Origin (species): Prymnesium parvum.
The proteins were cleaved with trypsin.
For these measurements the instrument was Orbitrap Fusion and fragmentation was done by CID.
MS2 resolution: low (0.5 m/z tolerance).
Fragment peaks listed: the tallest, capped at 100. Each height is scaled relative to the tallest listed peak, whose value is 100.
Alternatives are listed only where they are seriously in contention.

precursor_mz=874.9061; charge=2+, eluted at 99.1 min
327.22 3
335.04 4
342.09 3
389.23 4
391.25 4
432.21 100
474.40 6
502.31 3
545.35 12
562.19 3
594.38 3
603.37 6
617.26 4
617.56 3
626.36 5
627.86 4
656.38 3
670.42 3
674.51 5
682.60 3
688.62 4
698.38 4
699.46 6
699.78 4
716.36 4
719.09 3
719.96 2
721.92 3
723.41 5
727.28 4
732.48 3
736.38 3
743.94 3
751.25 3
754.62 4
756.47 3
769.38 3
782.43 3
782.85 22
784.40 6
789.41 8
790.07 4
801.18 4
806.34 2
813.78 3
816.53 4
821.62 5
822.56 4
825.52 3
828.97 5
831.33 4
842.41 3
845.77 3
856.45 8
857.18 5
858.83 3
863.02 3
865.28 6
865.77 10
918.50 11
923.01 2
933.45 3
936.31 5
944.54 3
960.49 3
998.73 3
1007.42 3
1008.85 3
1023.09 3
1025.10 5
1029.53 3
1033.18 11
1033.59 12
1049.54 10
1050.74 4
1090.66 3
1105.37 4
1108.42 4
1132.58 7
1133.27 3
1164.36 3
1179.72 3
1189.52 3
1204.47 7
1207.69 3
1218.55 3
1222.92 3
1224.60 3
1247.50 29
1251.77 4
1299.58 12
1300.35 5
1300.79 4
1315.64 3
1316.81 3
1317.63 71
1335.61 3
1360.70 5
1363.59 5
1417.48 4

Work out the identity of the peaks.
m/z 335.04: y2 +C(+57.02)R
m/z 432.21: y3 +P
m/z 545.35: y4 +I
m/z 789.41: y6 +DE
m/z 918.50: y7 +E
m/z 1033.59: y8 +D
m/z 1132.58: y9 +V
m/z 1247.50: y10 +D
m/z 1360.70: y11 +I
m/z 782.85: y13++ +FG
m/z 389.23: b4
m/z 502.31: b5 +I
m/z 617.26: b6 +D
m/z 716.36: b7 +V
m/z 831.33: b8 +D
m/z 960.49: b9 +E
m/z 1204.47: b11 +DE
m/z 1317.63: b12 +I
m/z 656.38: y5-H2O
m/z 698.38: b7-H2O
m/z 1299.58: b12-H2O
m/z 474.40: a5
m/z 865.77: precursor-H2O++

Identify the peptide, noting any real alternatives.
LAFGIDVDEDEIPC(+57.02)R
How sure: firm, 99%